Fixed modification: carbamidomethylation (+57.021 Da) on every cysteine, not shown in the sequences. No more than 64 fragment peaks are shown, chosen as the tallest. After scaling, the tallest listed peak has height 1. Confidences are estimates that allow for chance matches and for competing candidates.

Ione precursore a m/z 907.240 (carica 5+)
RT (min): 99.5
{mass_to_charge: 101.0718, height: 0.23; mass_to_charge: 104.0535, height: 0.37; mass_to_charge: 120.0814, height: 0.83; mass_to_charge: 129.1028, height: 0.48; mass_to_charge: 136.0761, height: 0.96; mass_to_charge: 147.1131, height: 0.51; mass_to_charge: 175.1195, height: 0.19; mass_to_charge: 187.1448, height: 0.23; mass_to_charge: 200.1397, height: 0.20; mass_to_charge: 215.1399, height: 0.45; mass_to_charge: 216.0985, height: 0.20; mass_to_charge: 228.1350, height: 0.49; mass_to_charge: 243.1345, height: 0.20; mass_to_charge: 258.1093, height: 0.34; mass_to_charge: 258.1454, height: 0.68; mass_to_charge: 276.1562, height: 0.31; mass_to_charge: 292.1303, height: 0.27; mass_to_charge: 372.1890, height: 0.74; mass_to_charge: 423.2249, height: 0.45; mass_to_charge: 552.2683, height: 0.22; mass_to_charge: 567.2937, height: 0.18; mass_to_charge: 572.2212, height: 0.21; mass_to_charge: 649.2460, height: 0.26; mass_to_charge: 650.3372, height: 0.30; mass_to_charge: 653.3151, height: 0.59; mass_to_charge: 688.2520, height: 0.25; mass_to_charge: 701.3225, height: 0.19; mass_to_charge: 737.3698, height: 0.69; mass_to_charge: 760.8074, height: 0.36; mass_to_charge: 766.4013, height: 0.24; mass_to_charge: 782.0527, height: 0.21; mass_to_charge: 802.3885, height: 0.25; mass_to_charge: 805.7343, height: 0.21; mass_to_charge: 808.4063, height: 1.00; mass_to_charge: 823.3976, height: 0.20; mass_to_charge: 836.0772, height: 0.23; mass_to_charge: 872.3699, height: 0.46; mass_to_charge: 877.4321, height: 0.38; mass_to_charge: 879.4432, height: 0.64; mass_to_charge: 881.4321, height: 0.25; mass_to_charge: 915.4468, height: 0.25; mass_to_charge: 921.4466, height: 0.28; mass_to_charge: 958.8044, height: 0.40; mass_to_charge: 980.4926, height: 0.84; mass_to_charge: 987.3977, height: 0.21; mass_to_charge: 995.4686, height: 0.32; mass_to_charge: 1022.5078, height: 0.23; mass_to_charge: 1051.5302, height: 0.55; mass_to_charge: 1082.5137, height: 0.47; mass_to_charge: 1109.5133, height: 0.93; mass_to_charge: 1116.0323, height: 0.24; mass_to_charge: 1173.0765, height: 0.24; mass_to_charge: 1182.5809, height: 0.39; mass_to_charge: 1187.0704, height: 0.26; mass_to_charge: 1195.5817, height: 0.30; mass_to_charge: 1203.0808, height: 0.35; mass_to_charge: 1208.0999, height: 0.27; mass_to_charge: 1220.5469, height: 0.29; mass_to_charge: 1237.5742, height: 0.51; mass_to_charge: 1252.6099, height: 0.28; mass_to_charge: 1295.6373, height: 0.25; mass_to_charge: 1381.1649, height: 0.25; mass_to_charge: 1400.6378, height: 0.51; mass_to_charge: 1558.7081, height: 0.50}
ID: SGINPFDSQEAKPYKNDPEILAMTNLVSAYQNNDITEFEK with an M+1 precursor (high)
PTMs: none
Molecular formula: C199H304N50O69S
Monoisotopic mass: 4530.1537 Da
Bonds covered: 19 of 39
Source protein: COP9 signalosome complex subunit 2 (COPS2, P61201)
Species: Homo sapiens
Residues the ladder does not order: S1-I3, P5-I20, M23-N25, S28-A29
Ions assigned: 147.1131 is y1 | 276.1562 is y2 | 423.2249 is y3 | 552.2683 is y4 | 653.3151 is y5 | 766.4013 is y6 | 881.4321 is y7 | 995.4686 is y8 | 1109.5133 is y9 | 1237.5742 is y10 | 1400.6378 is y11 | 1558.7081 is y13 | 258.1454 is b3 | 372.1890 is b4 | 1116.0323 is b20²⁺ | 782.0527 is b21³⁺ | 1208.0999 is b22²⁺ | 805.7343 is b22³⁺ | 1381.1649 is b25²⁺ | 958.8044 is b26³⁺ | 129.1028 is y1-H2O | 1220.5469 is y10-NH3 | 823.3976 is b15-NH3²⁺ | 187.1448 is int. IT-CO | 200.1397 is int. AK | 215.1399 is int. IT | 216.0985 is int. SQ | 228.1350 is int. IN | 243.1345 is int. EI | 258.1093 is int. QE | 292.1303 is int. YQ | 101.0718 is Imm-Q | 104.0535 is Imm-M | 120.0814 is Imm-F | 136.0761 is Imm-Y

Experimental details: The sample material stems from Homo sapiens. Recorded for this sample: material: kidney tissue; method: LC-MS/MS, Q Exactive HF. Digestion enzyme: trypsin. Which fragmentation method? HCD.